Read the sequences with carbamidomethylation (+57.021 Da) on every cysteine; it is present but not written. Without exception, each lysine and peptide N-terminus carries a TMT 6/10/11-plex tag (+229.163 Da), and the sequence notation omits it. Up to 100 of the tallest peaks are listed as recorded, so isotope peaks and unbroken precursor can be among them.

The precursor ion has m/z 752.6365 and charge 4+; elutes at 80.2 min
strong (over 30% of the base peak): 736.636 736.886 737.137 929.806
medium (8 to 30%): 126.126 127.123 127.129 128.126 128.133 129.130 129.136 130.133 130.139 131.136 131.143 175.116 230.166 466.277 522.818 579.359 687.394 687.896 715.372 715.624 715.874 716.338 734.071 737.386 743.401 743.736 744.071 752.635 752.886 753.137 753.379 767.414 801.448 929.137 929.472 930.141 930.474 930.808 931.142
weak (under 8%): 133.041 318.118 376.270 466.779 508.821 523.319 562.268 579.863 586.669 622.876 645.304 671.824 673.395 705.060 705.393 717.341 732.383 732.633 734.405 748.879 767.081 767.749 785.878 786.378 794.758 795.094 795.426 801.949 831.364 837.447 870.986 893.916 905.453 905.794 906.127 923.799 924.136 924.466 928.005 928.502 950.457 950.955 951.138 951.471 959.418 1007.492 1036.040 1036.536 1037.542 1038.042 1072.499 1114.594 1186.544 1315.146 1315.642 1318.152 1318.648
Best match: GASKEILSEVERNLQDAM[Oxidation]QVCR, 99%
Mods: oxidation on M18 | Calculated monoisotopic mass: 3006.5632 Da | Precursor error: -15.4 ppm | Bonds covered: 12 of 21 | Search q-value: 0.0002 | Source protein: T-complex protein 1 subunit gamma (Cct3, P80318) | Protein positions: 378-399
Peaks accounted for:
tag reporter	126.126
tag reporter	127.123
tag reporter	127.129
tag reporter	128.126
tag reporter	128.133
tag reporter	129.130
tag reporter	129.136
tag reporter	130.133
tag reporter	130.139
tag reporter	131.136
tag reporter	131.143
Imm-C(cam)	133.041
y1	175.116
tag ion	230.166
y2-17	318.118
b5^2	466.277
b5^2 isotope	466.779
b6^2	522.818
b6^2 isotope	523.319
y4	562.268
b7^2	579.359
b7^2 isotope	579.863
b12^3	586.669
b8^2	622.876
y5-64	645.304
b9^2	687.394
b9^2 isotope	687.896
b15^3	705.060
b15^3 isotope	705.393
y6-64	716.338
y6-64 isotope	717.341
p-64^4	736.636
p-64^4 isotope	736.886
p-64^4 2nd isotope	737.137
p-64^4 3rd isotope	737.386
b16^3	743.401
b16^3 isotope	743.736
b16^3 2nd isotope	744.071
p^4	752.635
p^4 isotope	752.886
p^4 2nd isotope	753.137
b17^3	767.081
b17^3 isotope	767.414
b17^3 2nd isotope	767.749
b11^2	801.448
b11^2 isotope	801.949
y7-64	831.364
b12-17^2	870.986
b13-17^2	928.005
b13-17^2 isotope	928.502
y8-64	959.418
y9-64	1072.499
b16^2	1114.594
y10-64	1186.544

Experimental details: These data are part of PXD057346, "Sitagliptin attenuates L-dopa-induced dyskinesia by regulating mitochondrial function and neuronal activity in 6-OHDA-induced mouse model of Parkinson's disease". The sample was obtained from Mus musculus. Conditions of this sample: run type: fraction series; material: striatum; mixed conditions: vehicle + L-dopa and sitagliptin + L-dopa; fraction: fraction 09. Proteins were proteolysed with trypsin. The mass spectrometer used was Orbitrap Exploris 240, with HCD as the fragmentation method.